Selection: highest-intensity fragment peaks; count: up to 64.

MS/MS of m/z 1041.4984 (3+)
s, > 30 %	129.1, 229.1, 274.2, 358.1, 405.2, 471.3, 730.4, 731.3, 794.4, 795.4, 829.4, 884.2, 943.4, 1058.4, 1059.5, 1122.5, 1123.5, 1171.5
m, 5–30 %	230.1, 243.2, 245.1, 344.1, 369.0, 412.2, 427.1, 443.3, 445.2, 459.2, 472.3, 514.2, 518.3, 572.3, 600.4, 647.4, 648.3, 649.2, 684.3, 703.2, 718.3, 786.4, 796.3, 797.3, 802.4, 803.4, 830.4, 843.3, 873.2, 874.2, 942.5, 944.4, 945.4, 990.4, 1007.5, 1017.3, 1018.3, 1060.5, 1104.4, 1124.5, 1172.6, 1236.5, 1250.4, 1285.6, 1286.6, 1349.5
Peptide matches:
* LDELKPFVDNQNSDSANLDNVM[Oxidation]ELMVR, probability 99%
Modified residues: oxidation on M22 | Molecular formula: C131H212N36O48S2 | Theoretical neutral mass: 3121.4696 Da | Precursor mass error: +1.2 ppm | Share of listed intensity explained: 41% | Bonds covered: 13 of 26 | From protein: glutamate synthase (ferredoxin) (Tery_0466, Q119A1) | Protein positions: 283-309 | Precursor neutral mass: 3121.473 Da | Residues whose order the peaks leave open: L1-D2, K5-V8, D9-N10, Q11-A16, N17-L18, N20-V21, V26-R27
Annotated peaks: [(229.1, "b(2)"), (274.2, "y(2)"), (358.1, "b(3)"), (405.2, "y(3)"), (443.3, "a(4)"), (471.3, "b(4)"), (472.3, "b(4) 13C"), (518.3, "y(4)"), (647.4, "y(5)"), (794.4, "y(6)"), (795.4, "y(6) 13C"), (942.5, "b(8)"), (990.4, "y(8)-NH3"), (1007.5, "y(8)"), (1058.4, "b(19)(2+)"), (1104.4, "y(9)-H2O"), (1122.5, "y(9)"), (1171.5, "b(10)"), (1172.6, "b(10) 13C"), (1349.5, "y(11)")]

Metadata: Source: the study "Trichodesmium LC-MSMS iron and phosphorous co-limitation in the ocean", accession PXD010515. Source organism: Trichodesmium erythraeum IMS101. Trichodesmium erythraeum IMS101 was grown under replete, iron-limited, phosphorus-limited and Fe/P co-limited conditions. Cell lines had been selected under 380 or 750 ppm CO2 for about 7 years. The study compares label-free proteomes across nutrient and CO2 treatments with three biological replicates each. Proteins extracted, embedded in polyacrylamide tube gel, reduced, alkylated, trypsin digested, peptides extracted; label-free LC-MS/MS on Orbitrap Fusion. Conditions of this sample: strain: IMS101. The peptides come from proteins digested with trypsin. Source instrument: Orbitrap Fusion. Fragment tolerance: 0.5 m/z.